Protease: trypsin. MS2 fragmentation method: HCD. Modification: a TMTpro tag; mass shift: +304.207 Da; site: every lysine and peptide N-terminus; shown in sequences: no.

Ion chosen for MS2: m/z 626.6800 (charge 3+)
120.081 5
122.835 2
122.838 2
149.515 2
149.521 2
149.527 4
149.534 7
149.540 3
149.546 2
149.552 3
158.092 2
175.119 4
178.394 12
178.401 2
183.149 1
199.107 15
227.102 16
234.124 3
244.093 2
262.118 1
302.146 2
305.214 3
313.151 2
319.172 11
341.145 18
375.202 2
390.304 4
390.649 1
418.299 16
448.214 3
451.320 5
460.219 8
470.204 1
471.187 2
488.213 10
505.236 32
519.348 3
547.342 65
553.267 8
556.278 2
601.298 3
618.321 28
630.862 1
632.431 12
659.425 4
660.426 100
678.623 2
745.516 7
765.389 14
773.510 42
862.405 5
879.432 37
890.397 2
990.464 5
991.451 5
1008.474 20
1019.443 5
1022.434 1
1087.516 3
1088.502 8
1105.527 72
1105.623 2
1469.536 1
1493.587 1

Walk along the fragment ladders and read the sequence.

The neutral mass is 1877.018 Da for the 3+ precursor at m/z 626.6800.

The y ions, taken from the C-terminus, build up from water plus a proton (19.018):
y1 175.119: +156.101 = R
y3 319.172: +144.053 = a gap, perhaps G + S
y4 448.214: +129.042 = E
y5 505.236: +57.022 = G
y6 618.321: +113.085 = L/I
y7 765.389: +147.068 = F
y8 879.432: +114.043 = N
y9 1008.474: +129.042 = E
y10 1105.527: +97.053 = P
Going from the last y ion to the whole peptide (MH+): 772.50 = an unassigned stretch

From the N-terminus, the b series, with one proton (1.007) as its origin:
b1 418.299: +417.292 = L/I with the terminal +304.21
b2 547.342: +129.043 = E
b3 660.426: +113.084 = L/I
b4 773.510: +113.084 = L/I

These steps get as far as LELLPENFLGE<gap 144.053>R, leaving the gaps open. Each L may be isoleucine.

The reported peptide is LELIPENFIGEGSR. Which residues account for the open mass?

GS accounts for the 144.053 gap (calc. 144.053).
Calculated mass 1877.022 Da; observed 1877.018 Da.

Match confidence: 99%
Ions assigned: 120.08 [immonium F], 158.09 [y1-NH3+], 175.12 [y1+], 199.11 [PE-CO internal], 227.10 [PE internal], 234.12 [NF-CO internal], 244.09 [EN internal], 262.12 [NF internal], 302.15 [y3-NH3+], 305.21 [whole tag], 319.17 [y3+], 341.15 [PEN internal], 375.20 [NFI internal], 390.30 [a1+], 418.30 [b1+], 448.21 [y4+], 488.21 [y5-NH3+], 505.24 [y5+], 519.35 [a2+], 547.34 [b2+], 553.27 [y10++], 601.30 [y6-NH3+], 618.32 [y6+], 632.43 [a3+], 660.43 [b3+], 745.52 [a4+], 765.39 [y7+], 773.51 [b4+], 862.41 [y8-NH3+], 879.43 [y8+], 990.46 [y9-H2O+], 991.45 [y9-NH3+], 1008.47 [y9+], 1087.52 [y10-H2O+], 1088.50 [y10-NH3+], 1105.53 [y10+]